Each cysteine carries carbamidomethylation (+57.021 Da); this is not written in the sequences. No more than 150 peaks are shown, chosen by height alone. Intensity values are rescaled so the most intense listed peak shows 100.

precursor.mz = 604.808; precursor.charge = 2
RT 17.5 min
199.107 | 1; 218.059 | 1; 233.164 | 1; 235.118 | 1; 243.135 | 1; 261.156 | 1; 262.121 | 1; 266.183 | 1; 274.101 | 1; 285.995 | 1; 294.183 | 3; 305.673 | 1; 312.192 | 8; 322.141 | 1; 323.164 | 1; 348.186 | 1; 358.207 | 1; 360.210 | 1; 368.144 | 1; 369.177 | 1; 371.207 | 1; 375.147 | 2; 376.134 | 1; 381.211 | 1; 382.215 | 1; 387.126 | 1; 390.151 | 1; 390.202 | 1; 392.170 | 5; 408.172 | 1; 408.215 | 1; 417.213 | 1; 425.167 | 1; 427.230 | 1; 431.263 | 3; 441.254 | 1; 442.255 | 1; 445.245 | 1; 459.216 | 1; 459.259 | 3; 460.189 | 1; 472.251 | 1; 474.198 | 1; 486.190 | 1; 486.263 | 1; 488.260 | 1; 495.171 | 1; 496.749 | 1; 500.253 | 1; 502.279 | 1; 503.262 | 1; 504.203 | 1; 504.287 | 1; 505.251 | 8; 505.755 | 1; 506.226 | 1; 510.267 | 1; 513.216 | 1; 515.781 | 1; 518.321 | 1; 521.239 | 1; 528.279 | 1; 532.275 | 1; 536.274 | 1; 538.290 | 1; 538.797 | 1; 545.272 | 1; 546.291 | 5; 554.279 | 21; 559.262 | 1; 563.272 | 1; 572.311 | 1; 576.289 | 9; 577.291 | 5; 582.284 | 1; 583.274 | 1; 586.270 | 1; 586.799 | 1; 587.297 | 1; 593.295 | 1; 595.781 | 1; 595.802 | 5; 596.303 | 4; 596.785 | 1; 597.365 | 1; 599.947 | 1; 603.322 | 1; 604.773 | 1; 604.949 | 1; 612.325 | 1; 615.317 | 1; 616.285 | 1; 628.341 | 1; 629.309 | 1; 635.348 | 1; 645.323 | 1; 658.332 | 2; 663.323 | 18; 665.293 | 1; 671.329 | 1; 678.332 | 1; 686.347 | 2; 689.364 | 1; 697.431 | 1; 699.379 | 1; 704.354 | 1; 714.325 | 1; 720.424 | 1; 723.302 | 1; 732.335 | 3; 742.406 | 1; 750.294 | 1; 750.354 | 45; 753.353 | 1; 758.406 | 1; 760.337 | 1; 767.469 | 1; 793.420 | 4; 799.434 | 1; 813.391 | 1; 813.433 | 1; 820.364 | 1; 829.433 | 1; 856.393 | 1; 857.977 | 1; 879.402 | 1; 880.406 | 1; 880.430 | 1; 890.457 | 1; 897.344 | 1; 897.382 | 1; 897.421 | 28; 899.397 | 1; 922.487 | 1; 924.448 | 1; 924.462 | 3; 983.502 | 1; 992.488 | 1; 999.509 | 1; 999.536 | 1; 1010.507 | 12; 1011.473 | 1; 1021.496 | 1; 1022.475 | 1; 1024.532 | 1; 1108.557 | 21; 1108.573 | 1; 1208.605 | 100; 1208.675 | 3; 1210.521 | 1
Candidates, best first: {"TPLFSSALGCR": "99%"}
PTMs: only the fixed ones; Formula: C52H85N15O16S; Cleavages seen: 8 of 10; Protein match: Glycosyl transferase group 1 (Amuc_2084, B2UPC2); Taxon: Akkermansia muciniphila; Observed mass: 1207.601 Da; Order taken from the database: G9-R11
Annotated peaks: 392.170 y3, 505.251 y4, 576.289 y5, 663.323 y6, 750.354 y7, 897.421 y8, 1010.507 y9, 554.279 y10++, 199.107 b2, 312.192 b3, 459.259 b4, 546.291 b5, 704.354 b7, 375.147 y3-NH3, 559.262 y5-NH3, 992.488 y9-H2O, 496.749 y9-H2O++, 545.272 y10-H2O++, 294.183 b3-H2O, 528.279 b5-H2O, 615.317 b6-H2O, 686.347 b7-H2O, 799.434 b8-H2O, 431.263 a4, 595.802 precursor-H2O++, 1208.605 precursor, 218.059 int GC, 322.141 int FSS, 445.245 int PLFS, 532.275 int PLFSS, 577.291 y5 M+1, 596.303 precursor-H2O++ M+1

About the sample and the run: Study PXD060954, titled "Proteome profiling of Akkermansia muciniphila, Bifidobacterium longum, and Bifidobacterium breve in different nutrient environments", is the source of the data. Source species: Akkermansia muciniphila ATCC BAA-835. The study asks how glycans shape growth and protein expression of Akkermansia muciniphila, Bifidobacterium breve and Bifidobacterium longum in monoculture and pairwise co-culture. Cultures were grown anaerobically for 24 h in BHI base medium alone or with glucose + N-acetylglucosamine, mucin or arabinoxylan, with three biological replicates each, and analysed by label-free proteomics. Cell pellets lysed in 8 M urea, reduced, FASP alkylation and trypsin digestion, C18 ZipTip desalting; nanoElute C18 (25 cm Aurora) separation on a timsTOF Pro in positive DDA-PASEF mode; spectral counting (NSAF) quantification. Sample details: strain: ATCC BAA-835; treatment: monoculture; medium: BHI base medium; material: cell pellet; time: 24 h. The proteins had been digested by trypsin. Mass spectrometer: timsTOF Pro.